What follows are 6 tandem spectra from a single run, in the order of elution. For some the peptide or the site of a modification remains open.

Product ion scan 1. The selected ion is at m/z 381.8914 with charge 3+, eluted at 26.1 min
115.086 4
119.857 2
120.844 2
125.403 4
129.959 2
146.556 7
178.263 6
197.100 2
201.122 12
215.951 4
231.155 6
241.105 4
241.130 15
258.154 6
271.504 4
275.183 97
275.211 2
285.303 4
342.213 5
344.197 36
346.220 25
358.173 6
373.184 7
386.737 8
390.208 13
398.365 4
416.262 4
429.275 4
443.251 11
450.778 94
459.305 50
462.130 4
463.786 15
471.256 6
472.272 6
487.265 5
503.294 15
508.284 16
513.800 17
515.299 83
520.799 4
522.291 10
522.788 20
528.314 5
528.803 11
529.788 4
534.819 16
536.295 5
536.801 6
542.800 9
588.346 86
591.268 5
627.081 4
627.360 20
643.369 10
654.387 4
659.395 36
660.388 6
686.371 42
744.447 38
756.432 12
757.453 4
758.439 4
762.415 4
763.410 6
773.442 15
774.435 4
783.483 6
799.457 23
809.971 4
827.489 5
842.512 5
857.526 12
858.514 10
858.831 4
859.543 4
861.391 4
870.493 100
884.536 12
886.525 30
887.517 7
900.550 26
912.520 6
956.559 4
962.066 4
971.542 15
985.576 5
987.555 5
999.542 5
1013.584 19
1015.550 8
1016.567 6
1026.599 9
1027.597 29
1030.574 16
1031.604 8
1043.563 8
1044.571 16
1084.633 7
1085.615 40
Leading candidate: TRALERREL
Confidence in the match: very high
Formula: C47H86N18O15 | Cleavages seen: 8 of 8
Identified fragments:
- b2-NH3, 241.130
- b2, 258.154
- c2, 275.183
- c3, 346.220
- c7(2+), 450.778
- c4, 459.305
- z8(2+), 513.800
- c8(2+), 515.299
- c5, 588.346
- z5, 686.371
- c6, 744.447
- z6, 799.457
- z7, 870.493
- c7, 900.550
- z8, 1026.599
- z8+H, 1027.597

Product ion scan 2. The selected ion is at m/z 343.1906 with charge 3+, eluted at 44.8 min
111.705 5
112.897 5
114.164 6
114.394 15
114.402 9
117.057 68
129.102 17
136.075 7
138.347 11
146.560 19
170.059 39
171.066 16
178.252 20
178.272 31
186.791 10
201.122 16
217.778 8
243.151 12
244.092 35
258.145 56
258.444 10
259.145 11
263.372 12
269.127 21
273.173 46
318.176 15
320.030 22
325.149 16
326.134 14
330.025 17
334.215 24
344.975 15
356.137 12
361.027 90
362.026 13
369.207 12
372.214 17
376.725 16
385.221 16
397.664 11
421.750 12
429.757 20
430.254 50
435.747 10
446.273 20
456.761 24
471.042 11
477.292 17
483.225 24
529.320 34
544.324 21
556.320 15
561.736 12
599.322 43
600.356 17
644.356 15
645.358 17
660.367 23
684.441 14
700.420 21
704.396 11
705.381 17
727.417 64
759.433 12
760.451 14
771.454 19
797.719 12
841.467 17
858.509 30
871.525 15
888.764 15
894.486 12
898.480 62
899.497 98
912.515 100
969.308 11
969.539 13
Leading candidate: no confident match

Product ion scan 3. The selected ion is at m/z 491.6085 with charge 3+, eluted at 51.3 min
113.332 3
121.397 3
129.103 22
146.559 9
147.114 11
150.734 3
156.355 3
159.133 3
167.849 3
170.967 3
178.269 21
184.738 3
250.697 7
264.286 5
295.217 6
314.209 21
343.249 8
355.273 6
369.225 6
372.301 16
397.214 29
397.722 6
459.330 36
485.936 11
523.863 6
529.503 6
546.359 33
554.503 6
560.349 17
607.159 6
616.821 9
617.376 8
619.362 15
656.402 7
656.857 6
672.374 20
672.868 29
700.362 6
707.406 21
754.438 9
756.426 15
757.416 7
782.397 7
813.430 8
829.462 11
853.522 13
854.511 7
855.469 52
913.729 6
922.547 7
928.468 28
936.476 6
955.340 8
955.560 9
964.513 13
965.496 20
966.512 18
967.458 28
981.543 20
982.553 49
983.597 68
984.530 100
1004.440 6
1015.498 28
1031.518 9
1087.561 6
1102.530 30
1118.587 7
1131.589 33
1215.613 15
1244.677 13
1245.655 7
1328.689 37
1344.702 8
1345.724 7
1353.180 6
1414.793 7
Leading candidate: not identified

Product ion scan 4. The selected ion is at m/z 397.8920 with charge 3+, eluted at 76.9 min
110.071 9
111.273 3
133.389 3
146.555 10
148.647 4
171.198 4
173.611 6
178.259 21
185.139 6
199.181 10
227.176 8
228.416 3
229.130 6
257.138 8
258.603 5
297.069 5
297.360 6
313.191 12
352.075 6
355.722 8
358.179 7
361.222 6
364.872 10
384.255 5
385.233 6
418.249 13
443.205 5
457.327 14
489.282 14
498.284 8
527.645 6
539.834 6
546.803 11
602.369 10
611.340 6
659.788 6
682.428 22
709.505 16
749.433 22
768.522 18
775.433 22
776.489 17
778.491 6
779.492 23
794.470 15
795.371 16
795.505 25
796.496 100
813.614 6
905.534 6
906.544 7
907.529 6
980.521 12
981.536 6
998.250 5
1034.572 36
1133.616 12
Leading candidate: VPFGALFRER
Confidence in the match: very high
Formula: C56H86N16O13 | Cleavages seen: 9 of 9
Identified fragments:
- c3, 361.222
- y9(3+), 364.872
- c4, 418.249
- c5, 489.282
- y8(2+), 498.284
- y9(2+), 546.803
- c6, 602.369
- c7, 749.433
- z6, 775.433
- c8, 905.534
- c9, 1034.572

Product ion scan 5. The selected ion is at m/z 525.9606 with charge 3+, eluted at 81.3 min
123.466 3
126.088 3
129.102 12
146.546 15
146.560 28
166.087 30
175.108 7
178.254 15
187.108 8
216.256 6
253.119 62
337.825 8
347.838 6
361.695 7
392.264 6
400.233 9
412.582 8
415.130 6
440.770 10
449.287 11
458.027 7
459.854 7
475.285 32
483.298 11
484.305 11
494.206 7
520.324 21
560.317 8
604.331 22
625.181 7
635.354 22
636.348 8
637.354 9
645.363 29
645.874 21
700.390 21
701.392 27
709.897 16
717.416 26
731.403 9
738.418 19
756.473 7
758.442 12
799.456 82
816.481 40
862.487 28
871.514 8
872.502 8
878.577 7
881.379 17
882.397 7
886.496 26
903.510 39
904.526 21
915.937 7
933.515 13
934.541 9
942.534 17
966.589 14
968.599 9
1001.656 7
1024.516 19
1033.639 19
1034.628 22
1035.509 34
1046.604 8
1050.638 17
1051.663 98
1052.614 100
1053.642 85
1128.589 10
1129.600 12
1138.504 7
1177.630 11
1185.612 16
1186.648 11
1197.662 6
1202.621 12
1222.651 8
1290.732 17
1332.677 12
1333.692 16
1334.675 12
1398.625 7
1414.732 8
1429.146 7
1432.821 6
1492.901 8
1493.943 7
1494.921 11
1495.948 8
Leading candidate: VKFGADARALMLQGV
Confidence in the match: very high
Formula: C70H118N20O19S | Cleavages seen: 12 of 14
Identified fragments:
- y2, 175.108
- c3, 392.264
- z4, 400.233
- c4, 449.287
- c5, 520.324
- c6, 635.354
- b12(2+), 637.354
- z6+H, 645.363
- c12(2+), 645.874
- b13(2+), 701.392
- c13(2+), 709.897
- y7, 731.403
- c14(2+), 738.418
- c8, 862.487
- z8+H, 872.502
- c9, 933.515
- z9, 942.534
- c10, 1046.604
- z11, 1128.589
- z11+H, 1129.600
- c11, 1177.630
- z12, 1185.612
- c12, 1290.732
- z13, 1332.677
- z13+H, 1333.692

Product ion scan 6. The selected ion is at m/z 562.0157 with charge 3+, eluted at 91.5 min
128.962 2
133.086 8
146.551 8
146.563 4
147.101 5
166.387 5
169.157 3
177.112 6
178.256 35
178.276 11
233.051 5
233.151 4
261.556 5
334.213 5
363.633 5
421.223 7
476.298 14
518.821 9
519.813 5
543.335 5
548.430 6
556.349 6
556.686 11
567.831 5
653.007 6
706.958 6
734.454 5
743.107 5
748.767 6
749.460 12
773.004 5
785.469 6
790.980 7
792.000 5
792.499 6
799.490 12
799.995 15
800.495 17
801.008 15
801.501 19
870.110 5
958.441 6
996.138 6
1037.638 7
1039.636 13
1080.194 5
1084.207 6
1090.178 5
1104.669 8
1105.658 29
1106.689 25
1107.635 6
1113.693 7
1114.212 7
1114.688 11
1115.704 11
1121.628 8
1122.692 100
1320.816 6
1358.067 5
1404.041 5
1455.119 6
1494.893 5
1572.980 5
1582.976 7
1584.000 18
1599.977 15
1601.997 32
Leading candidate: no peptide assigned

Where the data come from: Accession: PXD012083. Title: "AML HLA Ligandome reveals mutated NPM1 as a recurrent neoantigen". Sample source (organism): Homo sapiens. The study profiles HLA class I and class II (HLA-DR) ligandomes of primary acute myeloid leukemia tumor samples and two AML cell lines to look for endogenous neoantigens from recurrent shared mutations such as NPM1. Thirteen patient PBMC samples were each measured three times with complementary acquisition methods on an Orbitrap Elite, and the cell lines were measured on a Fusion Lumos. Sample conditions: clinical group: acute myeloid leukemia; extract: HLA-bound peptides (immunoprecipitation). Proteolytic digestion was not part of the sample preparation. The method of fragmentation was EThcD.